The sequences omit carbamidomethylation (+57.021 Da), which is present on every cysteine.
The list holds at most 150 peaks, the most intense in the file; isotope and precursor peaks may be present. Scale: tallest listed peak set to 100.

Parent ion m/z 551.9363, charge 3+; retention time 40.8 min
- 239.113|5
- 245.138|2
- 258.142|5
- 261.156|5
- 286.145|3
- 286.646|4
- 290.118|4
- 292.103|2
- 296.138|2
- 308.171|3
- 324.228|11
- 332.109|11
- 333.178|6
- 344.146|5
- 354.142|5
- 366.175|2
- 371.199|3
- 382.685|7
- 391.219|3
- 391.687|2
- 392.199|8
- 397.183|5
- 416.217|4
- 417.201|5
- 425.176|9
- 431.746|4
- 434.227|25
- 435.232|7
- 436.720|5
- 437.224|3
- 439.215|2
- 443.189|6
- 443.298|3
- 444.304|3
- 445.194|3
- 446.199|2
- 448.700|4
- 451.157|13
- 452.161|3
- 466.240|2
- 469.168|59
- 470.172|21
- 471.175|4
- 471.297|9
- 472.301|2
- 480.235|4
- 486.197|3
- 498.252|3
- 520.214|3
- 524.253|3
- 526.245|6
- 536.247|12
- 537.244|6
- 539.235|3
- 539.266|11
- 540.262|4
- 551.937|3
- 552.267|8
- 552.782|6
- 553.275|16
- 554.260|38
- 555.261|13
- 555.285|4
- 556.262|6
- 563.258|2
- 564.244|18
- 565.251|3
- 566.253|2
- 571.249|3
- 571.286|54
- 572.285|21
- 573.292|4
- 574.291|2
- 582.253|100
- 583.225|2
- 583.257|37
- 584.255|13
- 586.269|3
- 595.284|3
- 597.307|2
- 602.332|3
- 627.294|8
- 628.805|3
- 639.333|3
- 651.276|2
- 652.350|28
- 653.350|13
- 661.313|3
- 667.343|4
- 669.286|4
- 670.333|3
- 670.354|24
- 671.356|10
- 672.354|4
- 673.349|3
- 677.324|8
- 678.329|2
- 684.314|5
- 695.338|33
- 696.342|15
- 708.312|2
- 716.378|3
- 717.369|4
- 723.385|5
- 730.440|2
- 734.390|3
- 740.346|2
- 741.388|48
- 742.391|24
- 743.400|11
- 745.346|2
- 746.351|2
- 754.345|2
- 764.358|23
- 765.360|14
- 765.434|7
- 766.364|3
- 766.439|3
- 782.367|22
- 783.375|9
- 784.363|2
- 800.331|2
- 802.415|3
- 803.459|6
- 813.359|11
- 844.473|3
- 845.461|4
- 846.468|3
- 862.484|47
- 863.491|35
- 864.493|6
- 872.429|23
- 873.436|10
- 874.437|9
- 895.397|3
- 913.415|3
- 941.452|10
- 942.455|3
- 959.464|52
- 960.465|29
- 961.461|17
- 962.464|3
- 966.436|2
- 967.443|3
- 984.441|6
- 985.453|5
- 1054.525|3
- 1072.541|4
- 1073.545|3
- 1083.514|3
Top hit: none found
Precursor neutral mass: 1652.787 Da

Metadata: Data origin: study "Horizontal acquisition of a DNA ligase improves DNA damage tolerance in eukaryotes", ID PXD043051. The sample derives from Adineta vaga. Recorded for this sample: material: whole animal soluble protein extract. The protein sample was treated with trypsin for digestion. Tandem mass spectra were obtained on timsTOF Pro.